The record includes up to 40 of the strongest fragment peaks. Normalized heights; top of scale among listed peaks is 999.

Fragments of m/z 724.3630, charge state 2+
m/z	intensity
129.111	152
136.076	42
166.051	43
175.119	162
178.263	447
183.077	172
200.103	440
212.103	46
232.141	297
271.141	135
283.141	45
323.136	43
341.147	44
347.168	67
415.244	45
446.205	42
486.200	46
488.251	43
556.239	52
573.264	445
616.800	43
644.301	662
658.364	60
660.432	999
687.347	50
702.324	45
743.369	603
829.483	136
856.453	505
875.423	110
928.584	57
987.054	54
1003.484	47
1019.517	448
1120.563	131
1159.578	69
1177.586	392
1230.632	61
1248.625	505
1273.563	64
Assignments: {"y1+ +R": 175.119, "y2+ +G": 232.141, "y3+ +N(deam)": 347.168, "y5+ +PE": 573.264, "y6+ +A": 644.301, "y7+ +V": 743.369, "y8+ +L": 856.453, "y9+ +Y": 1019.517, "y10+ +T": 1120.563, "y11+ +G": 1177.586, "y12+ +A": 1248.625, "b2+ +AQ": 200.103, "b3+ +A": 271.141, "y5-NH3+": 556.239, "y11-H2O+": 1159.578, "b2-NH3+": 183.077, "b7-H2O+": 687.347, "immonium Y": 136.076}
Sequences that fit:
1) AQAGTYLVAPEN(deam)GR (98%)
Elemental formula: C62H98N18O22
Calculated mass: 1446.7103 Da
Matched intensity: 66%
Backbone bonds with an ion: 11 of 13
Source protein: Metalloprotease inhibitor (Transcriptional regulator) protein (RHE_CH01654, Q2K9N4)
Residues: 33-46
Organism: Rhizobium etli
Observed mass: 1446.711 Da
Order not shown by the fragments: A1-Q2, P10-E11

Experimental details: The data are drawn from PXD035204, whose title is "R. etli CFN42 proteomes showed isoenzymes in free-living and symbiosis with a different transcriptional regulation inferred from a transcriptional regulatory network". Sample origin: Rhizobium etli CFN 42. The proteins underwent trypsin digestion. The measurements used LTQ as the mass spectrometer and HCD for fragmentation.